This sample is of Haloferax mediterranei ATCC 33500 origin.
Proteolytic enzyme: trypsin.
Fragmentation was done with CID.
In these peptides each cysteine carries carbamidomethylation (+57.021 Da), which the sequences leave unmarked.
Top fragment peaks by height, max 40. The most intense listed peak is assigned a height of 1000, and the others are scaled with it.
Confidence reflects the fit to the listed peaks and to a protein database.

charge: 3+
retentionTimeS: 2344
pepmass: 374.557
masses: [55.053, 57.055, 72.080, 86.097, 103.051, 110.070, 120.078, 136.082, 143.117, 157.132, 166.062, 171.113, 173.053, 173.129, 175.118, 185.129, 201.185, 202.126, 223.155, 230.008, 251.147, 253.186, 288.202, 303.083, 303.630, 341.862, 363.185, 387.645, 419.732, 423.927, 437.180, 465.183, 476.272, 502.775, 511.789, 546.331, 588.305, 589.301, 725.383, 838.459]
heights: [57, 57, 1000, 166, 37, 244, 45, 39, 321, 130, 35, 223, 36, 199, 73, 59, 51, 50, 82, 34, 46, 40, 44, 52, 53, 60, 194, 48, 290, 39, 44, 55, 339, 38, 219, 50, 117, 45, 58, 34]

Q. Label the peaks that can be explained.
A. imm. V = 72.08 | imm. L/I = 86.10 | imm. H = 110.07 | a2 = 143.12 | internal AI-CO = 157.13 | b2 = 171.11 | y1 = 175.12 | internal AI = 185.13 | y2 = 288.20 | y6(2+) = 363.19 | y7(2+) = 419.73 | y8(2+) = 476.27 | y9(2+) = 511.79 | y5 = 588.31 | y6 = 725.38 | y7 = 838.46

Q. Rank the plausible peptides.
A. VAILHDGQLR - probable

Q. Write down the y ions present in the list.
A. y1, y2, y5, y6, y7, y8 and y9.